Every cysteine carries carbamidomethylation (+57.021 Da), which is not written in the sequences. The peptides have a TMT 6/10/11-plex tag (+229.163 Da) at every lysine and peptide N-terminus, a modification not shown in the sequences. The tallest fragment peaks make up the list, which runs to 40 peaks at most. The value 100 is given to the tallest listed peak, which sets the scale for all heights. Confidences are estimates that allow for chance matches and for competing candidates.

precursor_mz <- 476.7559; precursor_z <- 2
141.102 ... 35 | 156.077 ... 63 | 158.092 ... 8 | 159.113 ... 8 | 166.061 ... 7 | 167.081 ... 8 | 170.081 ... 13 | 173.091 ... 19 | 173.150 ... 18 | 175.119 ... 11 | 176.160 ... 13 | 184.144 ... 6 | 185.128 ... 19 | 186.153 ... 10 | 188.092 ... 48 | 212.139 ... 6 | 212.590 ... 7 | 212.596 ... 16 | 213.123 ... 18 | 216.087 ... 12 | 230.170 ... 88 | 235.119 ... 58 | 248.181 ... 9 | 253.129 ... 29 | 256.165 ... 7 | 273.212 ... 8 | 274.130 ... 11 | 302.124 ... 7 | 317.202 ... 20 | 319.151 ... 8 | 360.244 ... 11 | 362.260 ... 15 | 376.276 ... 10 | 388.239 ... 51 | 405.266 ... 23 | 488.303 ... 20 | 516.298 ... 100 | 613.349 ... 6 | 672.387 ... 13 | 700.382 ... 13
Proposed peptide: SAQPSPH, probability 98%
Monoisotopic mass: 951.4977 Da
Precursor error: -0.5 ppm
Bond coverage: 6 of 6
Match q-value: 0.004
From protein: Lipoma-preferred partner homolog (Lpp, Q8BFW7)
Residues: 228-234
Peptide ends: one end was not made by the enzyme
Residues the ladder does not order: none
Fragment matches:
- b3+, 516.298
- whole tag, 230.170
- y1+, 156.077
- y2-H2O+, 235.119
- b2+, 388.239
- y2+, 253.129
- b1+, 317.202
- a3+, 488.303
- b5+, 700.382
- a5+, 672.387
- a2+, 360.244
- b4+, 613.349

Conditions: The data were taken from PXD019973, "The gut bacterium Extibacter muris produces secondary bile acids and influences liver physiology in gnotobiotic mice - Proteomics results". The origin of the sample is Mus musculus. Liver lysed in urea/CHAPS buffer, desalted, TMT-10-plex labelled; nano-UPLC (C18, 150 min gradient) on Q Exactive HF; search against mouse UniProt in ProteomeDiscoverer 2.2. Conditions of this sample: material: liver. The proteins were cleaved with trypsin. Mass spectrometer: Q Exactive HF.